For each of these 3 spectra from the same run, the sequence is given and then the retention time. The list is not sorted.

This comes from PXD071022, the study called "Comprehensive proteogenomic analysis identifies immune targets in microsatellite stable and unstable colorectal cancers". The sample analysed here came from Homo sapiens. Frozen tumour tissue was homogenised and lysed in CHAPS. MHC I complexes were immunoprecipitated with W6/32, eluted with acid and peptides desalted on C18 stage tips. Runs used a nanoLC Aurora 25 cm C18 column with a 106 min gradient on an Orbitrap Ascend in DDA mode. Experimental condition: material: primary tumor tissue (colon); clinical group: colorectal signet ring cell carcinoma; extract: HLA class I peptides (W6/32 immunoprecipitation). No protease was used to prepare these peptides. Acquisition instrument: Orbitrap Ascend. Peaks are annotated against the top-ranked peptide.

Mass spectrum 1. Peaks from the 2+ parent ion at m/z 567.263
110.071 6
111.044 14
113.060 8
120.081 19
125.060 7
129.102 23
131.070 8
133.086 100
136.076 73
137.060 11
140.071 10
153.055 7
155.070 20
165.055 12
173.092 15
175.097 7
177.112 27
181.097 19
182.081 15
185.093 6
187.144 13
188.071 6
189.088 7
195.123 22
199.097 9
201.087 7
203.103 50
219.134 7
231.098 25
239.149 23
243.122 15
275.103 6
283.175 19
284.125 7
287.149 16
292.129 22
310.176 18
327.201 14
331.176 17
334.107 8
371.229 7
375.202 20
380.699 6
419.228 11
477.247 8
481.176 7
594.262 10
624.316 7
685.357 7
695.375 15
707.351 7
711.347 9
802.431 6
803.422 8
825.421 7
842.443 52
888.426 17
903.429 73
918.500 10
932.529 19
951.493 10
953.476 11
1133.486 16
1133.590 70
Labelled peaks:
y1+ +Y: 182.08
y2+ +K: 310.18
y5+ +DFL: 685.36
y7+ +SM: 903.43
b2+ +TE: 231.10
a2+: 203.10
int SMD: 334.11
int SMDF: 481.18
F immonium: 120.08
Y immonium: 136.08
Proposed peptides: {"TESMDFLKY": "99%"}
Eluted at 86.9 min

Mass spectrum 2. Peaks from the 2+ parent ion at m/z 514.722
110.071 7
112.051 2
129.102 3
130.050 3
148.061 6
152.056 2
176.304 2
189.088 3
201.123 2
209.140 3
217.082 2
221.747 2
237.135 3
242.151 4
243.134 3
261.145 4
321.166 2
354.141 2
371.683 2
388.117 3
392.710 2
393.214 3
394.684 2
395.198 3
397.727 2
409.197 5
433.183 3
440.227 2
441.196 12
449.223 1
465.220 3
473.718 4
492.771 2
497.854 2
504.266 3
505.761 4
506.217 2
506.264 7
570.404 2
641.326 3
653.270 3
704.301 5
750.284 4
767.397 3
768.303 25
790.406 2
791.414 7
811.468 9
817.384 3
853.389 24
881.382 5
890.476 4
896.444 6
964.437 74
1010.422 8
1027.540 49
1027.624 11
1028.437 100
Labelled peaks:
y1+ +E: 148.06
y2+ +L: 261.15
y4+ +KD: 504.27
y5+ +H: 641.33
y5++: 321.17
y6++ +M(+15.99): 394.68
b3+ +(-17.03)-QEM(+15.99): 388.12
b5+ +HK: 653.27
b6+ +D: 768.30
b7+ +L: 881.38
b7++: 441.20
y1-H2O+: 130.05
y2-H2O+: 243.13
b6-CH4SO+: 704.30
b6-H2O+: 750.28
b7-CH4SO+: 817.38
a7+: 853.39
precursor+: 1028.44
H immonium: 110.07
Proposed peptides: {"(-17.03)-QEM(+15.99)HKDLE": "99%"}
Eluted at 17.6 min

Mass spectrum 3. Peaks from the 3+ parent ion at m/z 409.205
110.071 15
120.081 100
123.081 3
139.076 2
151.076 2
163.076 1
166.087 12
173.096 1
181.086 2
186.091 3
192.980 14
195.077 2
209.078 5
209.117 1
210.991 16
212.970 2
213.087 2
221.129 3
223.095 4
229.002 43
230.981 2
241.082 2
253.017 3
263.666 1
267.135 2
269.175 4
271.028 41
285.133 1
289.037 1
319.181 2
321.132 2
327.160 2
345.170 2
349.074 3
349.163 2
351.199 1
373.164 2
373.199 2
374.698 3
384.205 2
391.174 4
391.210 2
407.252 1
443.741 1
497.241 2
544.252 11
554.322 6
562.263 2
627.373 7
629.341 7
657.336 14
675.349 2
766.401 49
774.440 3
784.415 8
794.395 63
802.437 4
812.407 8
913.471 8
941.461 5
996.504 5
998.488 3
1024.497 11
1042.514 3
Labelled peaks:
y1+ +F: 166.09
y2+ +T: 267.14
b4+: 562.26
b5+ +I: 675.35
b6+ +H: 812.41
y6-H2O+: 802.44
b2-H2O+: 241.08
b4-H2O+: 544.25
b5-H2O+: 657.34
b6-H2O+: 794.40
b7-H2O+: 941.46
b8-H2O+: 1042.51
a6+: 784.42
int HF: 285.13
int RIH: 407.25
int FRIH: 554.32
H immonium: 110.07
F immonium: 120.08
Proposed peptides: {"EEFRIHFTF": "99%"}
Eluted at 102.4 min